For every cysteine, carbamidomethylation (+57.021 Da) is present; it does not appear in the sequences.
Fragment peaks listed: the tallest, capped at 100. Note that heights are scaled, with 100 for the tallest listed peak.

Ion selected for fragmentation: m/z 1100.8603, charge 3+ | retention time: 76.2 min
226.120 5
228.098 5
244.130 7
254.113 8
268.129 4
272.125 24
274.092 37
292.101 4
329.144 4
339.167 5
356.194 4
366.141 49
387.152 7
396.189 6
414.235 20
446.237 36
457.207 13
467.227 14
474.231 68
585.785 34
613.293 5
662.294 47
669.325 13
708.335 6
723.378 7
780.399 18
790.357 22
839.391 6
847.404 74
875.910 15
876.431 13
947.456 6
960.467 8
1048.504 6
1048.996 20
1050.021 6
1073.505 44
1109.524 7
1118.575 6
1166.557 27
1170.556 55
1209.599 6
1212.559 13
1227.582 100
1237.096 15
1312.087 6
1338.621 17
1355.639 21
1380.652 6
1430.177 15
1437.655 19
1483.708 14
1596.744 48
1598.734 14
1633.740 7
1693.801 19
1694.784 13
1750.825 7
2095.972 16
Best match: GLP(+15.99)GTP(+15.99)GTDGPKGASGPAGPP(+15.99)GAQGPP(+15.99)GLQGMP(+15.99)GER - 35%
Neutral mass: 3299.559 Da
Labelled peaks:
474.231	y4
662.294	y6
790.357	y7
960.467	y9
1073.505	y10
1170.556	y11
585.785	y11++
1227.582	y12
1355.639	y13
1483.708	y15
1596.744	y16
1693.801	y17
847.404	y17++
1750.825	y18
875.910	y18++
1237.096	y27++
1430.177	y31++
457.207	y4-NH3
1338.621	y13-NH3
669.325	y13-H2O++
226.120	int(GPA)
254.113	int(P(+15.99)GT-H2O)
268.129	int(GPP(+15.99))
272.125	int(P(+15.99)GT)
329.144	int(GTP(+15.99)G)
339.167	int(AGPP(+15.99))
356.194	int(GLQG)
387.152	int(P(+15.99)GTD)
396.189	int(QGPP(+15.99))
467.227	int(PP(+15.99)GAQ)

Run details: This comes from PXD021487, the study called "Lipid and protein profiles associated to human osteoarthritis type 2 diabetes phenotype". The sample analysed here came from Homo sapiens. The sample: material: cartilage; clinical group: osteoarthritis. Protein cleavage by trypsin. Which instrument and fragmentation? Q Exactive and HCD.